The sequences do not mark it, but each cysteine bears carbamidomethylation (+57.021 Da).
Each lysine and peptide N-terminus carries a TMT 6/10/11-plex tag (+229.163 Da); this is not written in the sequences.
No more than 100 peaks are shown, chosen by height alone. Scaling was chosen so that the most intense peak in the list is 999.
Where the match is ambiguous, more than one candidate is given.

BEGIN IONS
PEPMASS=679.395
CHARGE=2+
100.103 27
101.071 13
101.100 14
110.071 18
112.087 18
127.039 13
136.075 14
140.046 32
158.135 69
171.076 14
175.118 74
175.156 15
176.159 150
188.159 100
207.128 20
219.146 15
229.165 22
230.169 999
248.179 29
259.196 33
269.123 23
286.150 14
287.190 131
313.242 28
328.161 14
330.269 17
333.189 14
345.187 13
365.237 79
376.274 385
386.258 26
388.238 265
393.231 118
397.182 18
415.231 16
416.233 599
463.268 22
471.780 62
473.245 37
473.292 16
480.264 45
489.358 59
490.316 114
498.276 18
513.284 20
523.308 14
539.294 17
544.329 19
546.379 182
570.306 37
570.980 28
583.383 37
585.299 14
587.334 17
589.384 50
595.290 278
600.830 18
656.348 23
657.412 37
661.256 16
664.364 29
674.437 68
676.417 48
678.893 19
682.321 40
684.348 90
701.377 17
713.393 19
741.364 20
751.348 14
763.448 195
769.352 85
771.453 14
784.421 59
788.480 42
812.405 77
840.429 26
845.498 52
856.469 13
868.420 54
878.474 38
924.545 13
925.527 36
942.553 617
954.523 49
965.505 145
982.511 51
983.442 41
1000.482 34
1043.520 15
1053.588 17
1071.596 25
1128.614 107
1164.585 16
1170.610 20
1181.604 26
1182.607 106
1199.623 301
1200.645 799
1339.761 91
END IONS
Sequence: GEPGNQGLK
ID confidence: 99%
Next best: none
PTMs: only the fixed ones
Matched intensity: 49%
Bond coverage: 8 of 8
Fragment matches: 230.169 (whole tag), 942.553 (y7), 416.233 (b2), 376.274 (y1), 388.238 (a2), 546.379 (y3), 287.190 (b1), 684.348 (b5), 812.405 (b6), 674.437 (y4), 471.780 (y7++), 489.358 (y2), 845.498 (y6), 982.511 (b8), 954.523 (a8), 788.480 (y5), 657.412 (y4-NH3), 570.306 (b4), 925.527 (y7-NH3), 259.196 (a1), 1071.596 (y8), 269.123 (int PGN), 463.268 (y7-NH3++), 513.284 (b3), 397.182 (int PGNQ), 1053.588 (y8-H2O), 771.453 (y5-NH3), 101.071 (imm(Q))

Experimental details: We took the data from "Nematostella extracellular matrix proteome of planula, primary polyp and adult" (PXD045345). Organism(s): Nematostella vectensis. Sample details: material: decellularized mesoglea (extracellular matrix). Proteins were proteolysed with trypsin. These spectra were measured on Q Exactive.